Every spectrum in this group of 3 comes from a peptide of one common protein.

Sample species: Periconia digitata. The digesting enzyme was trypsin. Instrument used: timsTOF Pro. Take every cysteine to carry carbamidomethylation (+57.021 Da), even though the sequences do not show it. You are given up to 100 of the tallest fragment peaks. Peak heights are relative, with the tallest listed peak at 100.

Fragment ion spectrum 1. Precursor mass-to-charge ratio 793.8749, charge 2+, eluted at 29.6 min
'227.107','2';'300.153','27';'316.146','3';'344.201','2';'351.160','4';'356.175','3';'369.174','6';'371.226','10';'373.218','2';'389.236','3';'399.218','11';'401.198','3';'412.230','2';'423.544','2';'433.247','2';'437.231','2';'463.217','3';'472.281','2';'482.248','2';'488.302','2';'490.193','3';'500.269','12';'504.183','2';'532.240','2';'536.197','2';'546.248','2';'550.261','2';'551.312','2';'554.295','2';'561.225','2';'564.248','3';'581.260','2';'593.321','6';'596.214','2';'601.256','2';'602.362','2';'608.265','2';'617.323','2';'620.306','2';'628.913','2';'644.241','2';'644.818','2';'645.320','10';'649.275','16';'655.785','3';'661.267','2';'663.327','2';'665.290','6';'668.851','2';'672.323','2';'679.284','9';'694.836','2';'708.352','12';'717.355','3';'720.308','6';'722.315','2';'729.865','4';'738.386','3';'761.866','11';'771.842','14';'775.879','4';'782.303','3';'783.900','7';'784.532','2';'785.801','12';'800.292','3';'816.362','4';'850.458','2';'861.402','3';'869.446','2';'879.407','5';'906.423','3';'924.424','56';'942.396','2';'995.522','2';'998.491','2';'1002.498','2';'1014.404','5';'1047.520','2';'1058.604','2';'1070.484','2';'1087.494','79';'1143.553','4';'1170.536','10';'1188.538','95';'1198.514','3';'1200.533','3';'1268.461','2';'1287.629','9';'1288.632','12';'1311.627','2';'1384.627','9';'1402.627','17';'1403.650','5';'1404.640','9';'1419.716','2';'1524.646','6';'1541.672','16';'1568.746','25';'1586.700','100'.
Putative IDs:
- AIDVTYESDGFIEK (confidence 99%)
Labelled peaks:
300.153: b3
316.146: internal-DVT
371.226: y3-H2O
389.236: y3
399.218: b4
482.248: b5-H2O
500.269: b5
593.321: y5
645.320: b6-H2O
663.327: b6
708.352: y6
861.402: b8-H2O
879.407: b8
906.423: y8-H2O
924.424: y8
1070.484: y9-NH3
1087.494: y9
1170.536: y10-H2O
1188.538: y10
1198.514: b11
1287.629: y11
1288.632: y11 13C
1311.627: b12
1384.627: y12-H2O
1402.627: y12

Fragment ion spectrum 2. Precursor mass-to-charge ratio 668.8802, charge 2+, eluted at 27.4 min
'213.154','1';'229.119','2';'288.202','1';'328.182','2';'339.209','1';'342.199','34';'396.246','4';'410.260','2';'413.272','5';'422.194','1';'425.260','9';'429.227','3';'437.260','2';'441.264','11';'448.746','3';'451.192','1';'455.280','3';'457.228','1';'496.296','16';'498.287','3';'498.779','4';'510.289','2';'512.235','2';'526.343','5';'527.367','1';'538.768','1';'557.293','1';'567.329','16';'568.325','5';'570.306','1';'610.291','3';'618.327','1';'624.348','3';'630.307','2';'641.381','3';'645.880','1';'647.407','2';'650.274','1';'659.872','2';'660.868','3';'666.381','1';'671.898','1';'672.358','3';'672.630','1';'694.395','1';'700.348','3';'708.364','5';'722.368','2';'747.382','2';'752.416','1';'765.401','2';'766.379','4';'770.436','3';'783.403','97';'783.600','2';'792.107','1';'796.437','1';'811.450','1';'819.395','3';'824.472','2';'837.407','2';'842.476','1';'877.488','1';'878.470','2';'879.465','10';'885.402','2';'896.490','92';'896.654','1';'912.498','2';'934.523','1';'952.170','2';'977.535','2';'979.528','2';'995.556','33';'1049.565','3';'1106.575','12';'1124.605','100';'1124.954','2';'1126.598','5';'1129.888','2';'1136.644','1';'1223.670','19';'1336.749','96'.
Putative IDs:
- LVEVLDTAAHIR (confidence 99%)
Labelled peaks:
229.119: internal-VE
288.202: y2
328.182: internal-VEV
342.199: b3
413.272: a4
425.260: y3
441.264: b4
448.746: y8++
457.228: internal-EVLD
496.296: y4
498.287: y9++
567.329: y5
659.872: precursor-H2O++
752.416: b7-H2O
765.401: y7-H2O
766.379: y7-NH3
770.436: b7
783.403: y7
878.470: y8-H2O
879.465: y8-NH3
896.490: y8
912.498: b9
977.535: y9-H2O
995.556: y9
1049.565: b10
1106.575: y10-H2O
1124.605: y10
1223.670: y11
1336.749: precursor

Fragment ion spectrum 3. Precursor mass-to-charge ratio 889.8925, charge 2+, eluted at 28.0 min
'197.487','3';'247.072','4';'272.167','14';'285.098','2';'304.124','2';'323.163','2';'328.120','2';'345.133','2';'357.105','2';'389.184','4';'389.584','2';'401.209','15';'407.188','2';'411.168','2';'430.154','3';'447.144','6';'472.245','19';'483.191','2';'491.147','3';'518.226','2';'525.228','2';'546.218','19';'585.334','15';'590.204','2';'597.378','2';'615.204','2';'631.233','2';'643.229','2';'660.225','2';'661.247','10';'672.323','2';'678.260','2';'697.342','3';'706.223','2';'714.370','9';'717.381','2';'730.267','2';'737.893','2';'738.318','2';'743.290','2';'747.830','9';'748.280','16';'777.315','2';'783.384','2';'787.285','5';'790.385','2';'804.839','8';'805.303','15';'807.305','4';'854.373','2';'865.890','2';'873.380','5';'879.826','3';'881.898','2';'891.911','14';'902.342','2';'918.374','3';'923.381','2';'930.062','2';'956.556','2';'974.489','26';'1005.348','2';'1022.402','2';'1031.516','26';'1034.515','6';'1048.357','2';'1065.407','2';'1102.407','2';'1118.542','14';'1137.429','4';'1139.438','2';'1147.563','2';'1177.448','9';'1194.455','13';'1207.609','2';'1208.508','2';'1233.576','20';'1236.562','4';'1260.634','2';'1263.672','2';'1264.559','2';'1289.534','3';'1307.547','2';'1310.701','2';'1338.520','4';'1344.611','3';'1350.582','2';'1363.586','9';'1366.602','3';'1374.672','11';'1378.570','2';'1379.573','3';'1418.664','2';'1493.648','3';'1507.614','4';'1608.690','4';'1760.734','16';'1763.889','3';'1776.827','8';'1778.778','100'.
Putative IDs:
- AVDMEDSGPYEIAEPR (confidence 99%)
Labelled peaks:
247.072: internal-DM
272.167: y2
401.209: y3
472.245: y4
518.226: a5
546.218: b5
585.334: y5
643.229: b6-H2O
661.247: b6
697.342: y6-NH3
714.370: y6
730.267: b7-H2O
738.318: y13-H2O++
748.280: b7
787.285: b8-H2O
804.839: y14++
805.303: b8
854.373: y15++
902.342: b9
974.489: y8
1031.516: y9
1065.407: b10
1118.542: y10
1194.455: b11
1233.576: y11
1289.534: b12-H2O
1307.547: b12
1344.611: y12-H2O
1350.582: a13
1378.570: b13
1379.573: b13 13C
1493.648: y13
1507.614: b14
1608.690: y14
1778.778: precursor

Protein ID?
Myosin-2 (PDIGIT_LOCUS6387, A0A9W4XIM7).